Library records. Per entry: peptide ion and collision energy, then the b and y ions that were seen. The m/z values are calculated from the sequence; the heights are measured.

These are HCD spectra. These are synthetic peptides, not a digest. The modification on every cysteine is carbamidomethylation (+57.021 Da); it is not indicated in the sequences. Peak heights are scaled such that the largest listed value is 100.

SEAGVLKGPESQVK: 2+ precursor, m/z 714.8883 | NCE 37
147.113, 81% y1
217.082, 100% b2
246.181, 39% y2
288.119, 19% b3
345.140, 69% b4
444.209, 33% b5
461.272, 29% y4
687.367, 36% y6
744.389, 89% y7
839.462, 14% b9
872.484, 56% y8
985.568, 51% y9

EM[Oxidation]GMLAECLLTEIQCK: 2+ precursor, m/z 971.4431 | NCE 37
147.113, 19% y1
277.085, 24% b2
307.143, 100% y2
334.107, 72% b3
435.202, 30% y3
548.286, 64% y4
578.231, 5% b5
677.329, 31% y5
778.376, 64% y6
891.460, 26% y7
1004.544, 6% y8
1164.575, 11% y9
1293.618, 20% y10
1364.655, 24% y11

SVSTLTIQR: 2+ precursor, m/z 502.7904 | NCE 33
175.119, 6% y1
187.108, 23% b2
274.140, 3% b3
303.178, 4% y2
315.700, 1% y5 2+
366.224, 1% y6 2+
375.187, 1% b4
416.262, 8% y3
517.309, 30% y4
630.393, 21% y5
731.441, 17% y6
818.473, 100% y7
917.541, 1% y8

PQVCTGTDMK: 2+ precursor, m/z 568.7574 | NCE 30
147.113, 25% y1
226.119, 96% b2
278.153, 62% y2
325.187, 27% b3
393.180, 7% y3
406.667, 2% y7 2+
485.218, 8% b4
520.231, 2% y9 2+
551.249, 23% y5
586.265, 2% b5
643.287, 2% b6
652.297, 20% y6
812.328, 62% y7
859.361, 34% b8
911.396, 100% y8
990.402, 1% b9
1039.455, 23% y9

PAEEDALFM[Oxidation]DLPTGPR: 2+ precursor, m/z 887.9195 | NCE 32
169.097, 60% b2
175.119, 5% y1
272.172, 7% y2
298.140, 57% b3
329.193, 15% y3
427.182, 43% b4
430.241, 5% y4
527.294, 100% y5
542.209, 50% b5
613.246, 34% b6
640.378, 89% y6
726.330, 16% b7
755.405, 33% y7
873.399, 5% b8
902.440, 32% y8
1049.508, 62% y9
1135.461, 7% b10
1162.593, 27% y10
1233.630, 24% y11
1348.657, 20% y12
1477.699, 12% y13
1606.742, 8% y14
1677.779, 6% y15

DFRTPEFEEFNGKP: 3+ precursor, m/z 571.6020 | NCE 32
116.071, 60% y1
244.166, 7% y2
260.629, 5% b4 2+
263.103, 8% b2
281.653, 4% y5 2+
301.187, 11% y3
309.156, 11% b5 2+
346.174, 2% y6 2+
373.677, 11% b6 2+
415.230, 14% y4
419.204, 11% b3
447.211, 11% b7 2+
511.733, 7% b8 2+
520.251, 28% b4
562.298, 24% y5
617.304, 2% b5
691.341, 23% y6
725.852, 2% y12 2+
746.347, 100% b6
820.384, 14% y7
893.415, 29% b7
967.452, 5% y8
1022.458, 18% b8
1151.500, 8% b9

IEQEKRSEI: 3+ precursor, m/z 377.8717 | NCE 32
132.102, 21% y1
243.134, 18% b2
316.690, 7% y5 2+
348.177, 7% y3
381.211, 5% y6 2+
436.235, 46% b7 2+
445.241, 10% y7 2+
500.757, 100% b8 2+
504.278, 44% y4
509.762, 52% y8 2+
632.373, 67% y5
761.415, 100% y6
889.474, 5% y7

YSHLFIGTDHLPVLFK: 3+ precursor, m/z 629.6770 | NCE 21
147.113, 25% y1
251.103, 24% b2
294.181, 22% y2
388.162, 54% b3
407.265, 6% y3
427.268, 34% y7 2+
484.782, 7% y8 2+
501.246, 34% b4
563.816, 28% y10 2+
586.280, 60% b10 2+
603.386, 93% y5
620.358, 30% y11 2+
642.822, 86% b11 2+
648.314, 8% b5
693.893, 100% y12 2+
716.471, 17% y6
740.883, 26% b13 2+
750.435, 95% y13 2+
761.398, 17% b6
797.425, 45% b14 2+
818.964, 52% y14 2+
862.480, 17% y15 2+
870.959, 33% b15 2+
1034.494, 8% b9

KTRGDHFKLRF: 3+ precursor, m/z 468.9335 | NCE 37
166.086, 24% y1
282.187, 4% y4 2+
322.187, 12% y2
348.183, 26% b6 2+
355.721, 5% y5 2+
386.251, 3% b3
421.717, 8% b7 2+
424.250, 15% y6 2+
435.271, 41% y3
558.299, 40% b5
563.366, 100% y4
638.849, 14% y10 2+
695.358, 19% b6
710.435, 55% y5
842.427, 4% b7
847.494, 8% y6

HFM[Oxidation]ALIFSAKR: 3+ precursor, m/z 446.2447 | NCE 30
175.119, 30% y1
216.589, 8% b3 2+
231.145, 13% y4 2+
285.135, 12% b2
303.214, 8% y2
304.679, 23% y5 2+
308.649, 7% b5 2+
361.221, 4% y6 2+
365.191, 2% b6 2+
374.251, 15% y3
432.170, 12% b3
461.283, 61% y4
482.241, 6% b8 2+
503.207, 69% b4
526.800, 3% y9 2+
608.352, 100% y5
616.291, 57% b5
721.436, 33% y6
729.375, 19% b6
905.557, 3% y8

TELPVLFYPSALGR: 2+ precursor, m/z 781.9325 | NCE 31
175.119, 8% y1
231.098, 100% b2
232.140, 2% y2
344.182, 23% b3
345.224, 3% y3
441.234, 6% b4
503.294, 3% y5
540.303, 13% b5
600.346, 81% y6
610.345, 32% y11 2+
653.387, 7% b6
666.887, 11% y12 2+
763.410, 55% y7
910.478, 84% y8
1023.562, 54% y9
1122.631, 11% y10
1219.683, 65% y11
1332.767, 3% y12

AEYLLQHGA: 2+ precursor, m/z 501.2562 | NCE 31
147.076, 2% y2
201.087, 80% b2
263.143, 1% y5 2+
284.135, 100% y3
319.685, 3% y6 2+
364.150, 34% b3
401.216, 4% y7 2+
412.194, 23% y4
465.738, 1% y8 2+
477.234, 4% b4
525.278, 75% y5
638.362, 57% y6
801.425, 58% y7
912.457, 3% b8
930.468, 3% y8